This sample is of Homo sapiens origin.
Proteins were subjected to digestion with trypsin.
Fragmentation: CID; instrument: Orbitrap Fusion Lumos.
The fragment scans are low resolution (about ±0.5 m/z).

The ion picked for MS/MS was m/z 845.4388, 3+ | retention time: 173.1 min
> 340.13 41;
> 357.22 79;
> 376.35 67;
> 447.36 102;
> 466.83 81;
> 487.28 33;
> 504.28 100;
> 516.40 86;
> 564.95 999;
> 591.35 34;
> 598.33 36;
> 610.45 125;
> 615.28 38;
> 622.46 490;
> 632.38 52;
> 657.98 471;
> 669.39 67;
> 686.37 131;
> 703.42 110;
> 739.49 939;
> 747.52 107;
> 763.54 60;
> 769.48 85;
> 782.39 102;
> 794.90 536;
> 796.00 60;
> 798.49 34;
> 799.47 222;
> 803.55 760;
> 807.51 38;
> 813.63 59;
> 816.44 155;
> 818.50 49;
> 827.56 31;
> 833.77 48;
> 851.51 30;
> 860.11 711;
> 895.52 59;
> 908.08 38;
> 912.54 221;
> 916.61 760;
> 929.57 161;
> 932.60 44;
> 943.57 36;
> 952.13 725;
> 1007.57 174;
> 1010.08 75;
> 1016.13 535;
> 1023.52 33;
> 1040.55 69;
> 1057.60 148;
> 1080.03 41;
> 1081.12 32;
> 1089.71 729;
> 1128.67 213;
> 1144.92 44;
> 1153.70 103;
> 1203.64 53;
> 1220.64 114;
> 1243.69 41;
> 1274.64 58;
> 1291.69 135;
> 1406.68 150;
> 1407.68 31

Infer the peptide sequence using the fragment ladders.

Precursor at m/z 845.4388 and 3+, hence neutral mass 2533.295 Da.

In the y series, reading runs from the C-terminus and begins at water plus a proton (19.018):
y1 376.35: +357.33 = K(+229.16)
y2 447.36: +71.01 = A
y3 610.45: +163.09 = Y
y4 747.52: +137.07 = H
y5 818.50: +70.98 = A
y6 932.60: +114.10 = N
y8 1128.67: +196.07 = a gap that fits P + V (order open)
y9 1243.69: +115.02 = D
Beyond the last y ion, up to the whole peptide (MH+): 1290.61 = a gap of unknown composition

The b series is read from the N-terminus and starts from a proton (1.007):
b 357.22: +356.21 = a gap of unknown composition
b 504.28: +147.06 = F
b 632.38: +128.10 = Q
b 703.42: +71.04 = A
b 816.44: +113.02 = L/I
b 929.57: +113.13 = L/I
b 1057.60: +128.03 = Q
b 1220.64: +163.04 = Y
b 1291.69: +71.05 = A
b 1406.68: +114.99 = D

Putting the steps together: {356.21}FQALLQYAD{196.07}NAHYAK[TMT6plex]. This is not a full sequence. Mass does not tell L from I, so L stands for either.

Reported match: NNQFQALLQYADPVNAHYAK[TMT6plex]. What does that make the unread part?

NNQ accounts for the 356.21 gap (calc. 356.144).
PV accounts for the 196.07 gap (calc. 196.121).
The peptide's calculated mass is 2533.292 Da.

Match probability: 99%
Labelled peaks: 376.35 is y1; 447.36 is y2; 610.45 is y3; 747.52 is y4; 818.50 is y5; 932.60 is y6; 466.83 is y6(2+); 516.40 is y7(2+); 1128.67 is y8; 564.95 is y8(2+); 1243.69 is y9; 622.46 is y9(2+); 657.98 is y10(2+); 739.49 is y11(2+); 803.55 is y12(2+); 860.11 is y13(2+); 916.61 is y14(2+); 952.13 is y15(2+); 1016.13 is y16(2+); 1089.71 is y17(2+); 1153.70 is y18(2+); 769.48 is y18(3+); 357.22 is b3; 504.28 is b4; 632.38 is b5; 703.42 is b6; 816.44 is b7; 929.57 is b8; 1057.60 is b9; 1220.64 is b10; 1291.69 is b11; 1406.68 is b12; 1080.03 is b19(2+); 340.13 is b3-17; 487.28 is b4-17; 615.28 is b5-17; 686.37 is b6-17; 798.49 is b7-18; 799.47 is b7-17; 912.54 is b8-17; 1040.55 is b9-17; 1203.64 is b10-17; 1274.64 is b11-17; 1407.68 is b12+i